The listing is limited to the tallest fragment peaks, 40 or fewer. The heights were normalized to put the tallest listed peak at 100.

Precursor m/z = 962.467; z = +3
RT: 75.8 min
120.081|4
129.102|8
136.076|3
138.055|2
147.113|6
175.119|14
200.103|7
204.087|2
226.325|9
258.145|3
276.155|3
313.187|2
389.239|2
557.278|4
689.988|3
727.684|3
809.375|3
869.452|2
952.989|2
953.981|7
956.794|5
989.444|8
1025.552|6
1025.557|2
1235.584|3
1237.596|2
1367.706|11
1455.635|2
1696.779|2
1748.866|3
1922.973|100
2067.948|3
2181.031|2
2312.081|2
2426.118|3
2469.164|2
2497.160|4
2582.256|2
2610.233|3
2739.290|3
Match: RREDSMVDNSQHLQIEELMNALEK
Est. probability: 90%
Mods: none; Elemental formula: C118H197N37O43S2; Bond coverage: 11 of 23; Source protein: ELKS/RAB6-interacting/CAST family member 2 (Erc2, A0A8I6AK27); Observed mass: 2884.379 Da; Stretches of unproven order: R1-D4, S5-D8, N9-H12, L13-Q14, I15-E17
Identified fragments: 129.10 (y(1)-H2O), 147.11 (y(1)), 258.15 (y(2)-H2O), 276.16 (y(2)), 389.24 (y(3)), 557.28 (b(4)), 956.79 (parent-NH3+++), 989.44 (b(8)), 1455.64 (b(12)), 1696.78 (b(14)), 2067.95 (b(17)), 2181.03 (b(18)), 2312.08 (b(19)), 2426.12 (b(20)), 2469.16 (a(21)), 2497.16 (b(21)), 2582.26 (a(22)), 2610.23 (b(22)), 2739.29 (b(23))
Likely also present: AQLQDLNDRFASFIER [z=2] - 175.12 (y(1)), 200.10 (b(2)), 313.19 (b(3)), 869.45 (y(7)), 1025.55 (y(8)), 1367.71 (y(11)), 1748.87 (b(15))

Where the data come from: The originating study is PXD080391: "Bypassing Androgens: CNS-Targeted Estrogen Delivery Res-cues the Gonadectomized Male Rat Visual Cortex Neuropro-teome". The sample derives from Rattus norvegicus. Sample details: strain: Brown Norway; material: visual cortex; treatment: orchiectomy. Digestion enzyme: trypsin. Acquisition instrument: Orbitrap Exploris 480.